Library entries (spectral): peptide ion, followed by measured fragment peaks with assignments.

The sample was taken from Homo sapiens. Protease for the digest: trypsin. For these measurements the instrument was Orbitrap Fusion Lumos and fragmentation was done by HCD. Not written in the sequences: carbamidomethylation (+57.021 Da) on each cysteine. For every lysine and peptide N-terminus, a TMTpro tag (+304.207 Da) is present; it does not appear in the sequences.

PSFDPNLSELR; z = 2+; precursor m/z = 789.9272
175.119=6 (y1)
178.406=16
212.103=2 (internal PN)
230.170=4
233.180=1
271.177=2 (y2-NH3)
288.203=9 (y2)
305.215=4 (cleaved tag)
325.187=1 (internal PNL)
489.300=2 (b2)
504.278=1 (y4)
608.374=1 (a3)
617.362=1 (y5)
636.368=2 (b3)
714.380=1 (y6-NH3)
751.395=34 (b4)
757.923=2
780.922=2 (prec-H2O++)
810.448=3 (y7-H2O)
811.432=4 (y7-NH3)
828.457=100 (y7)
943.485=1 (y8)
962.491=3 (b6)
1075.575=1 (b7)
1090.552=1 (y9)
1167.579=1
1177.585=2 (y10)
1274.637=4
1291.650=2 (b9)
1331.662=1
1349.683=3
1400.686=2
1404.710=1
1405.706=1
1406.705=3
1416.712=2
1417.710=11
1418.710=13
1421.719=7
1422.724=10
1423.727=13
Certainty: secure

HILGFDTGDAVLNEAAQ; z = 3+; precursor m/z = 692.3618
110.072=4 (imm(H))
120.081=5 (imm(F))
136.076=3
147.077=35 (y1)
178.403=13
178.409=47
184.060=3
201.087=10 (y2-NH3)
211.108=4
216.098=3 (internal NE-CO)
218.114=25 (y2)
226.082=11 (internal NE-H2O)
228.134=8 (internal LN)
230.170=5
244.093=12 (internal NE)
263.106=4
289.151=4 (y3)
297.119=4 (internal NEA-H2O)
305.215=4 (cleaved tag)
315.130=8 (internal NEA)
340.151=4
357.177=8 (internal LNE)
363.235=7 (b4++)
370.143=3
388.289=3
414.279=3 (a1)
422.772=4
436.770=4 (b5++)
442.274=27 (b1)
451.320=14
494.283=21 (b6++)
527.362=3 (a2)
535.801=4 (b7-H2O++)
544.807=7 (b7++)
545.308=8 (b7++ M+1)
555.358=23 (b2)
564.312=4 (b8-H2O++)
573.317=5 (b8++)
593.220=3
621.825=10 (b9-H2O++)
623.319=3
630.831=100 (b9++)
652.352=7
657.345=8 (b10-H2O++)
666.350=96 (b10++)
668.442=22 (b3)
702.384=5
706.877=3 (b11-H2O++)
715.884=17 (b11++)
716.385=24 (b11++ M+1)
725.463=9 (b4)
772.927=3
872.531=9 (b5)
894.470=4
957.515=3
958.011=7
961.015=8
987.557=7 (b6)
1260.653=6 (b9)
1331.690=7 (b10)
1430.760=3 (b11)
1431.762=4 (b11 M+1)
1821.736=3
1889.601=3
Certainty: secure

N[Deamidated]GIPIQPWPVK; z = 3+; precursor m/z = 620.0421
125.071=6
136.076=1
159.092=7 (imm(W))
169.134=6 (internal PV-CO)
170.060=1
178.408=16
183.149=11 (internal IP-CO)
187.087=1
197.128=1 (internal PV)
208.108=2
211.144=4 (internal IP)
228.171=3
230.170=3
233.180=1
242.150=1 (internal IQ)
256.145=26 (internal PW-CO)
284.139=18 (internal PW)
305.215=4 (cleaved tag)
324.225=12 (y3++)
339.203=17 (internal PIQ)
344.204=5
388.288=2
395.172=1
412.198=1 (internal QPW)
417.264=3 (y4++)
420.242=19 (b1)
450.317=2
451.321=32 (y1)
477.264=12 (b2)
513.302=2
520.815=1
544.342=1
550.389=11 (y2)
560.374=1
562.353=17 (a3)
572.337=2 (b3-H2O)
589.345=4
590.347=85 (b3)
592.363=1
606.341=1
629.431=2 (y3-H2O)
646.440=4
647.442=100 (y3)
687.400=4 (b4)
710.368=1
772.490=7 (a5)
799.486=1
800.484=26 (b5)
817.509=2
833.521=5 (y4)
848.958=3
849.458=4
851.464=3
900.547=4 (a6)
927.540=1
928.542=31 (b6)
930.455=1
930.573=15 (y5)
1041.606=1 (y6-NH3)
Certainty: secure